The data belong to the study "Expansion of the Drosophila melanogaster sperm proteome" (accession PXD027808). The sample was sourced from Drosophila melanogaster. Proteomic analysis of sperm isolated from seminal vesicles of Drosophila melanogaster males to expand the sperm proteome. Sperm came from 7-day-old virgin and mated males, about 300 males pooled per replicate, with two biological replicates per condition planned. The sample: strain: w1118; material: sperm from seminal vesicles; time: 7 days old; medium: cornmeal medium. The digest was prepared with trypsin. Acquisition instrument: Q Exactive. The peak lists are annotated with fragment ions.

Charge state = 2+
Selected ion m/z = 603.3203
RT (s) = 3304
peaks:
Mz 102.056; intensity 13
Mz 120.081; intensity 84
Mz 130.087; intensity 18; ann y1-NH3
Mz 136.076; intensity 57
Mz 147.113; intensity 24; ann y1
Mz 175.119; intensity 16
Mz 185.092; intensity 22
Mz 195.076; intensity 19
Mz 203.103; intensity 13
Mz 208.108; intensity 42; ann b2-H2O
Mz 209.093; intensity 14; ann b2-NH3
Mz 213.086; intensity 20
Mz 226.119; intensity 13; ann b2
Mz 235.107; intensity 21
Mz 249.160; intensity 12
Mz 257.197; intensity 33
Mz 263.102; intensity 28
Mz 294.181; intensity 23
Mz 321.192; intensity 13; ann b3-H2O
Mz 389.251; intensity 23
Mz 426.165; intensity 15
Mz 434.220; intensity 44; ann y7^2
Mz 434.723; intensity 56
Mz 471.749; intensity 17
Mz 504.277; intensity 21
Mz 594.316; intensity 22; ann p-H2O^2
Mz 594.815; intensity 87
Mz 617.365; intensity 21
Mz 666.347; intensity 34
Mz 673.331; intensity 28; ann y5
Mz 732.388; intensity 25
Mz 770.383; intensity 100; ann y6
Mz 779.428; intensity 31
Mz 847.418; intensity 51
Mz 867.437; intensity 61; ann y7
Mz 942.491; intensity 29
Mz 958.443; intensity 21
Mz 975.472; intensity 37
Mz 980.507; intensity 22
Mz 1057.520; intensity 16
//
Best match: QPLPPPWQDK (99%)
Mods: none
Elemental formula: C57H84N14O15
Theoretical neutral mass: 1204.6241 Da
From protein: Dynein heavy chain at 62B (Dhc62B, Q7KVA7)
Precursor neutral mass: 1204.626 Da
Likely interfering peptide: FDYIDKEFK/2 at m/z 602.80, with b2 263.102, y2 294.181, b3 426.165, y5 666.347, y6 779.428, y7 942.491, y8 1057.520